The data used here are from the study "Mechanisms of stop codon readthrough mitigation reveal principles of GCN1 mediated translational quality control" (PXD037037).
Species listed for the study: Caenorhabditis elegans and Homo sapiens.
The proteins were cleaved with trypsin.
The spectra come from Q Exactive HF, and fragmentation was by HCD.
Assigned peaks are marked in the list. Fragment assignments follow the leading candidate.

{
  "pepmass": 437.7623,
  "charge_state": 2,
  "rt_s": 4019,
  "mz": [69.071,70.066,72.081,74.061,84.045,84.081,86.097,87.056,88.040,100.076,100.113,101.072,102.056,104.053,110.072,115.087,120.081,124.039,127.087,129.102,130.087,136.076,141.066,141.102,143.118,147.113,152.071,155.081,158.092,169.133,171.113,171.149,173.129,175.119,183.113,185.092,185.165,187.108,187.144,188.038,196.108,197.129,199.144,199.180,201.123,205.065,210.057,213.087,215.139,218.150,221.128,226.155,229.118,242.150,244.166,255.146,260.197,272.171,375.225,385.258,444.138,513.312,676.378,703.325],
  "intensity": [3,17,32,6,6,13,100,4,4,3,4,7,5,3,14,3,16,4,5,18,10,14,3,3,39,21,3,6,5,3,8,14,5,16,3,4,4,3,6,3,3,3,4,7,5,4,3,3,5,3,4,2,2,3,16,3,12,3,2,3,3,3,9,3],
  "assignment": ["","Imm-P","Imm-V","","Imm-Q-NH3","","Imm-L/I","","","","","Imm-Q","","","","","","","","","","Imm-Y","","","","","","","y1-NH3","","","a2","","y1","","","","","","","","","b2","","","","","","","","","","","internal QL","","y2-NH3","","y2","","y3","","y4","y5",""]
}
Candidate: VVYQLPR (confident, 98%)
Modifications: none; Chemical formula: C41H67N11O10; Theoretical neutral mass: 873.5072 Da; Precursor mass error: +3.2 ppm; Matched intensity: 43%; Backbone bonds with an ion: 5 of 6; Organism: Caenorhabditis elegans; Order taken from the database: none